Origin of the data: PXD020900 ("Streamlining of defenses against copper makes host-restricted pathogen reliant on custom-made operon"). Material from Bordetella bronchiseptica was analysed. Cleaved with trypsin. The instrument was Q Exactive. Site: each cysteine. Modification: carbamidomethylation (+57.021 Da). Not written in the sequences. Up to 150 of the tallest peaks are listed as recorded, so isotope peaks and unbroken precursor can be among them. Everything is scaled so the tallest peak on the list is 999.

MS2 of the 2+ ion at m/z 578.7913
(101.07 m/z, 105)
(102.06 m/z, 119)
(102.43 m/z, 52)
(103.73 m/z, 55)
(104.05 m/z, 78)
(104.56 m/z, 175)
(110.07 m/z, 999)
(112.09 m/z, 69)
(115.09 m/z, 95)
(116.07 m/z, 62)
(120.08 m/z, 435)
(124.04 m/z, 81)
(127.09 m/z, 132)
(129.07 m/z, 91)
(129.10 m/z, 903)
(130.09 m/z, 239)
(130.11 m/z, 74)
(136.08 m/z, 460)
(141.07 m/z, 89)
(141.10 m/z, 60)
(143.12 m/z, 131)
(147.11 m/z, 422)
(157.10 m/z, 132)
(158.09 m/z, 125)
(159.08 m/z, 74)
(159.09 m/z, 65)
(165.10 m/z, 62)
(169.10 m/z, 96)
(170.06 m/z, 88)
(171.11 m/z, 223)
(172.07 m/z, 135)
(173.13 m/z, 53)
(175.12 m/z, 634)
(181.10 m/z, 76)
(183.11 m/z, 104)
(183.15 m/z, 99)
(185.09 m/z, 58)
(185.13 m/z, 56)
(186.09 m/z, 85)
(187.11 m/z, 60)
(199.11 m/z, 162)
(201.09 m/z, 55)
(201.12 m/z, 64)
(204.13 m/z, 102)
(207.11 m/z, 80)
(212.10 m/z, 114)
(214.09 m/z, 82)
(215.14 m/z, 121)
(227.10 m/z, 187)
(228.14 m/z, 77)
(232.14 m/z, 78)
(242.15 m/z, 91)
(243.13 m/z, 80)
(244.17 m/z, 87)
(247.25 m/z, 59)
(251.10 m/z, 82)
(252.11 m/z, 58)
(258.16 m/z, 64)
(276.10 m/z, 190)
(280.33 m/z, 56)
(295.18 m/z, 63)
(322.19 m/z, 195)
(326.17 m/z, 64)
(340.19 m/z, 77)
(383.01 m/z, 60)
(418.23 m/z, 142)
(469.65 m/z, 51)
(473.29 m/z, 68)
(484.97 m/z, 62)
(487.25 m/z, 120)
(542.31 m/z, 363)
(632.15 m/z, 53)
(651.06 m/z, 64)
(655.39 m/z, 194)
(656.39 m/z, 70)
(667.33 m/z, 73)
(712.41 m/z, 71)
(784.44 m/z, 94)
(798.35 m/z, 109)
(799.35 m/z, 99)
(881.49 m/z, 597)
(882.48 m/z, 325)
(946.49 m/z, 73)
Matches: {"AGM[+15.9949]PELPAAQR": "99%"}
Mods: oxidation on M3 | Chemical formula: C48H81N15O16S | Share of listed intensity explained: 27% | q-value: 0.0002 | Protein: Aspartyl/glutamyl-tRNA(Asn/Gln) amidotransferase subunit B (gatB, Q7WEV0) | Protein's organism: Bordetella bronchiseptica | Measured neutral mass: 1155.568 Da
Assigned peaks: [(101.07, "a2"), (102.06, "immonium E"), (104.05, "immonium M"), (112.09, "immonium R-17"), (129.07, "b2"), (158.09, "y1-17"), (175.12, "y1"), (212.10, "b3-64"), (276.10, "b3"), (340.19, "internal PEL"), (542.31, "y5"), (655.39, "y6"), (656.39, "y6 M+1"), (784.44, "y7"), (881.49, "y8"), (882.48, "y8 M+1")]